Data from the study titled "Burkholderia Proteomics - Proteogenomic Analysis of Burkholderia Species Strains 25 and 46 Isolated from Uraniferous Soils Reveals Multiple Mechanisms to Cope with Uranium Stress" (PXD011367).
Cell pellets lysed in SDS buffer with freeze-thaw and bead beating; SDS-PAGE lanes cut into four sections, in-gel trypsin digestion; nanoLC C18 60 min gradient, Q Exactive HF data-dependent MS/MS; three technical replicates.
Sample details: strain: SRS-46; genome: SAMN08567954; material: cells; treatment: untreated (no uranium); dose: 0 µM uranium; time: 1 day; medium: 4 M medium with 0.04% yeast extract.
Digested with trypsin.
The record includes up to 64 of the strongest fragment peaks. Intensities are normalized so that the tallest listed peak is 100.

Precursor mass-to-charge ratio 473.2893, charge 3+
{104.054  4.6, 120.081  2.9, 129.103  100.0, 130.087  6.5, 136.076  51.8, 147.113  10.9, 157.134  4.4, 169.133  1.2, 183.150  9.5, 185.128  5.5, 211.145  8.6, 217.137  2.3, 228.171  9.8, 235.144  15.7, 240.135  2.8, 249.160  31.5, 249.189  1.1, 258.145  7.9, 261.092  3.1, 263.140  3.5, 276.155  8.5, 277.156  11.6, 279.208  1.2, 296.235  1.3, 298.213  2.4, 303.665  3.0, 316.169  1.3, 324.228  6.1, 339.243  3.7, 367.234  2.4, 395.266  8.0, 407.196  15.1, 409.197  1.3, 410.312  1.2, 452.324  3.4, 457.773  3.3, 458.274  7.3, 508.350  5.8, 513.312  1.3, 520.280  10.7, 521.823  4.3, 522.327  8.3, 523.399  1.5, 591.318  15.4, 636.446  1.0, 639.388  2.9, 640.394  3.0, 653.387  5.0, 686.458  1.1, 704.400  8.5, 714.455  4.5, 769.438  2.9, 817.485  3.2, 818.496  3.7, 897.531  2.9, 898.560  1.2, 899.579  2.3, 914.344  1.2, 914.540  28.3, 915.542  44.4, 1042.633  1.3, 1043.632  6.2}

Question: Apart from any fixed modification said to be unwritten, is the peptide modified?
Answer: No, none to report.

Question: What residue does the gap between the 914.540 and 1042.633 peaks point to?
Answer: Observed difference: 128.093. Matching residue: lysine (K). Residue mass: 128.095.

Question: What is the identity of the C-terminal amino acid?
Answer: K, lysine.

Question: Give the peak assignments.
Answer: y1 +K at 147.113, y2 +E at 276.155, y3 +M at 407.196, y4 +L at 520.280, y5 +A at 591.318, y6 +L at 704.400, y7 +L at 817.485, y8 +P at 914.540, y8++ at 457.773, y9 +K at 1042.633, y9++ at 521.823, b2 +IY at 277.156, b6 at 714.455, y1-H2O at 129.103, y1-NH3 at 130.087, y2-H2O at 258.145, y9-NH3++ at 513.312, a2 at 249.160, a6 at 686.458, internal-LA-CO at 157.134, internal-PL-CO at 183.150, internal-LA at 185.128, internal-PL at 211.145, internal-VK at 228.171, internal-YV-CO at 235.144, internal-ME at 261.092, internal-YV at 263.140, internal-LLA at 298.213, internal-ALM at 316.169, internal-PLL at 324.228, internal-PLLA at 395.266, internal-KPLL at 452.324, internal-PLLAL at 508.350, internal-PLLALM at 639.388, M immonium at 104.054, Y immonium at 136.076

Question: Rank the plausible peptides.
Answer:
1) IYVKPLLALMEK: 0.99

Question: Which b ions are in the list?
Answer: b2 and b6.